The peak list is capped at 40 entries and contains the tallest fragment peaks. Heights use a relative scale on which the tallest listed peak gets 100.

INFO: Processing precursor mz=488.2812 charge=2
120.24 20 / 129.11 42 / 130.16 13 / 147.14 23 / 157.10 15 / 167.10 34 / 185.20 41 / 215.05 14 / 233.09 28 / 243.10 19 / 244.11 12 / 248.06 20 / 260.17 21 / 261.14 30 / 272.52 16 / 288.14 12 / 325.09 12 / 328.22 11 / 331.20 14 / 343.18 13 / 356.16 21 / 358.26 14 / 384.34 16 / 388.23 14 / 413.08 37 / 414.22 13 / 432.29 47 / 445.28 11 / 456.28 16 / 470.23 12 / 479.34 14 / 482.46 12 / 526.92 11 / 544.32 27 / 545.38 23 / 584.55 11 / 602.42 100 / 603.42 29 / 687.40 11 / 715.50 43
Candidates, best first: {"EMLGLTALK": "secure, 99%"}
Formula: C43H78N10O13S
Monoisotopic mass: 974.5471 Da
Precursor error: +0.8 ppm
Explained intensity: 55%
Bonds covered: 7 of 8
Order taken from the database: E1-M2
Explained peaks:
120.24 20 = ? / 129.11 42 = y1-H2O+ / 130.16 13 = ? / 147.14 23 = y1+ / 157.10 15 = ? / 167.10 34 = ? / 185.20 41 = ? / 215.05 14 = ? / 233.09 28 = a2+ / 243.10 19 = b2-H2O+ / 244.11 12 = ? / 248.06 20 = ? / 260.17 21 = y2+ / 261.14 30 = b2+ / 272.52 16 = ? / 288.14 12 = ? / 325.09 12 = ? / 328.22 11 = ? / 331.20 14 = y3+ / 343.18 13 = ? / 356.16 21 = b3-H2O+ / 358.26 14 = y7++ / 384.34 16 = ? / 388.23 14 = ? / 413.08 37 = ? / 414.22 13 = ? / 432.29 47 = y4+ / 445.28 11 = ? / 456.28 16 = ? / 470.23 12 = ? / 479.34 14 = precursor-H2O++ / 482.46 12 = ? / 526.92 11 = ? / 544.32 27 = b5+ / 545.38 23 = y5+ / 584.55 11 = ? / 602.42 100 = y6+ / 603.42 29 = y6+ isotope / 687.40 11 = ? / 715.50 43 = y7+

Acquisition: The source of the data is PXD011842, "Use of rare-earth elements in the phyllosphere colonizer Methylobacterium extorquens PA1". Origin (species): Methylorubrum extorquens PA1. Recorded for this sample: strain: PA1; material: bacterial cells; setting: in planta (Arabidopsis thaliana phyllosphere). Protein cleavage by trypsin. Peptides were fragmented with HCD and the spectra were recorded on Orbitrap Fusion. Low-resolution MS/MS; allow 0.5 m/z on fragment masses.